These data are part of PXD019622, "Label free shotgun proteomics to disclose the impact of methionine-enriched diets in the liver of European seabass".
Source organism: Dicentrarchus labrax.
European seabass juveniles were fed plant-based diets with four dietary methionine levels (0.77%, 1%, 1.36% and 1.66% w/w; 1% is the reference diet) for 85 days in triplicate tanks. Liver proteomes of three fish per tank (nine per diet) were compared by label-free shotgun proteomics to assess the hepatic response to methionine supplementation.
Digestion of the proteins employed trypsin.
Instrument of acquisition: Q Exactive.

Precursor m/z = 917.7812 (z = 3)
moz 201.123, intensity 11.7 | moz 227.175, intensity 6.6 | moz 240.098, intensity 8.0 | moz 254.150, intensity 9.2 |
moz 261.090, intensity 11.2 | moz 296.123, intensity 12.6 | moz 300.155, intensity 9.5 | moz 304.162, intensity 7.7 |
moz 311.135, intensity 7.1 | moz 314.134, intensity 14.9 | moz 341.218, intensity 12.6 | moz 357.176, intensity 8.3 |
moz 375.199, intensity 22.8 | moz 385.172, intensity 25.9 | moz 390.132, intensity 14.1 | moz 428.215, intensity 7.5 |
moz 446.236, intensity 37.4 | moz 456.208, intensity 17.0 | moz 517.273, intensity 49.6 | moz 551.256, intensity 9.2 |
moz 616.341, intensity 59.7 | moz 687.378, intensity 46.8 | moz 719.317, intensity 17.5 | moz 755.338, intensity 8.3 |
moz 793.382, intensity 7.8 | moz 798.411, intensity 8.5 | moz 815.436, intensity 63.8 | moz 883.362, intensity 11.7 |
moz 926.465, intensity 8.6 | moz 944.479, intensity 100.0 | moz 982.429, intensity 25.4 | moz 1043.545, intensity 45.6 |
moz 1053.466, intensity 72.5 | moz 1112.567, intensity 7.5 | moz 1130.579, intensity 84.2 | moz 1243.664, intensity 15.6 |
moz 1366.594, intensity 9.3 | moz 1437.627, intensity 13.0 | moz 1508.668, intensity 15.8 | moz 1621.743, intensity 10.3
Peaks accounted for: y2+ +ER 304.162, y3+ +A 375.199, y4+ +A 446.236, y5+ +A 517.273, y6+ +V 616.341, y7+ +A 687.378, y8+ +Q 815.436, y9+ +E 944.479, y10+ +V 1043.545, y11+ +S 1130.579, y12+ +L 1243.664, b2+ +ME 261.090, b3+ +E 390.132, b7+ 883.362, b8+ +V 982.429, b9+ +A 1053.466, b12+ +PSE 1366.594, b13+ +A 1437.627, b13++ 719.317, b14+ +A 1508.668, b15+ +L 1621.743, y8-NH3+ 798.411, y9-H2O+ 926.465, y11-H2O+ 1112.567, LS internal 201.123, PSE-H2O internal 296.123, PSE internal 314.134, EIN internal 357.176, APSE internal 385.172, VEQA internal 428.215, PSEAA internal 456.208
Best candidate: MEEINEHVAPSEAALSVEQAVAAAER
Confidence in the match: 99%
Modifications: none
Chemical formula: C115H187N33O43S
Precursor error: +1.3 ppm
Taxon: Dicentrarchus labrax
Measured neutral mass: 2750.322 Da